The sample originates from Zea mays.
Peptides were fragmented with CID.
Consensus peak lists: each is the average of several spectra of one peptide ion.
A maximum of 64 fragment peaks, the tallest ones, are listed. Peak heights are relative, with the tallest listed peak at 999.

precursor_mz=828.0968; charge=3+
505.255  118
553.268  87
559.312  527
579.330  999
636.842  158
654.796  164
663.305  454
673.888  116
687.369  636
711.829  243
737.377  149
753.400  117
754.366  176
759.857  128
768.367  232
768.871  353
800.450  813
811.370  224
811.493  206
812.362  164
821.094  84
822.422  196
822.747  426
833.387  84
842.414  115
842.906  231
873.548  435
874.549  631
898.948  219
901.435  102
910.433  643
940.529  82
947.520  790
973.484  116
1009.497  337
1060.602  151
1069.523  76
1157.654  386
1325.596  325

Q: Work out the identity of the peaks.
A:
y5 559.312
y6 +Q 687.369
y7 +L 800.450
y8 +F 947.520
y9 +L 1060.602
y10 +P 1157.654
y10^2 579.330
y11^2 +D 636.842
y13^2 +SN 737.377
b8 811.370
b9 +V 910.433
b10 +V 1009.497
b10^2 505.255
b13 +SND 1325.596
b13^2 663.305
b14^2 +P 711.829
b15^2 +L 768.367
b20^2 1069.523
b13-NH3^2 654.796
b15-NH3^2 759.857
b16-NH3^2 833.387
b15^2+i 768.871
b8+i 812.362

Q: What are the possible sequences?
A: MN[Deamidated]AHLTAAVVSNDPLFLQDVLGR (99%)

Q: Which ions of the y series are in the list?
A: y5, y6, y7, y8, y9, y10, y11 and y13.

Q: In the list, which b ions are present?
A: b8, b9, b10, b13, b14, b15 and b20.

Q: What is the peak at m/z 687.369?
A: The signal at m/z 687.369 is annotated y6: the last 6 residues (QDVLGR), charge 1+.